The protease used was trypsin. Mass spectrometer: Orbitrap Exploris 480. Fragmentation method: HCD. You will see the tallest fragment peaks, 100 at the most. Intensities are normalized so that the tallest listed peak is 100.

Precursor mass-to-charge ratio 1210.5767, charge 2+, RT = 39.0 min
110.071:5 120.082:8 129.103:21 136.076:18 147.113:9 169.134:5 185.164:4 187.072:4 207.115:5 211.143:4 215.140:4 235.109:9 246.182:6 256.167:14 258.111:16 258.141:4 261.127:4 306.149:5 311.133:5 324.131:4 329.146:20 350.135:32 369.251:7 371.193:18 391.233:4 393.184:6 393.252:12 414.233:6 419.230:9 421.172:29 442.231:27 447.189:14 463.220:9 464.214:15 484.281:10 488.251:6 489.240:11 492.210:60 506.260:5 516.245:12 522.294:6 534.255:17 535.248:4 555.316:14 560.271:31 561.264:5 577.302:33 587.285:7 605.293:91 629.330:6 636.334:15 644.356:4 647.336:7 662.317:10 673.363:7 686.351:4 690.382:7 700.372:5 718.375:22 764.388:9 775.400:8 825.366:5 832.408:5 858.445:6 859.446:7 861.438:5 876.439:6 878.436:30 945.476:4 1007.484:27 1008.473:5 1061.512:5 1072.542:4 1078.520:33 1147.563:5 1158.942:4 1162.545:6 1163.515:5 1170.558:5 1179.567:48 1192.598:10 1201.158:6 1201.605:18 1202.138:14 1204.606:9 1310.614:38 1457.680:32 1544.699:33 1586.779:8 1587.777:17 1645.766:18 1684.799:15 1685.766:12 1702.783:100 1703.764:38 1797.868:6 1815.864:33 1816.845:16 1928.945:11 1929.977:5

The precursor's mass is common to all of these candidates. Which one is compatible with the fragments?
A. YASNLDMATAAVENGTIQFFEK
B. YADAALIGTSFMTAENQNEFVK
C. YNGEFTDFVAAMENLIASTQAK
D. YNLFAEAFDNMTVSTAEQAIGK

The answer is B. Totals of matched b and y ions: 2 for A, 25 for B, 1 for C and 1 for D.

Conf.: 0.99
Identified fragments:
ion	m/z
imm. F	120.082
y1-H2O+	129.103
imm. Y	136.076
y1+	147.113
int. AD	187.072
a2+	207.115
b2+	235.109
y2+	246.182
int. AAL	256.167
int. ADA	258.111
int. ADAA	329.146
b3+	350.135
int. AALI	369.251
int. DAAL	371.193
y3+	393.252
b4+	421.172
a5+	464.214
b5+	492.210
y4+	522.294
a6+	577.302
b6-H2O+	587.285
b6+	605.293
y5+	636.334
a7+	690.382
b7-H2O+	700.372
b7+	718.375
y6+	764.388
b8+	775.400
b9-H2O+	858.445
b9+	876.439
y7+	878.436
b10-H2O+	945.476
y8+	1007.484
y9+	1078.520
y10-NH3+	1162.545
y10+	1179.567
y11+	1310.614
y12+	1457.680
y13+	1544.699
y14+	1645.766
y15-NH3+	1685.766
y15+	1702.783
y16-H2O+	1797.868
y16+	1815.864
y17+	1928.945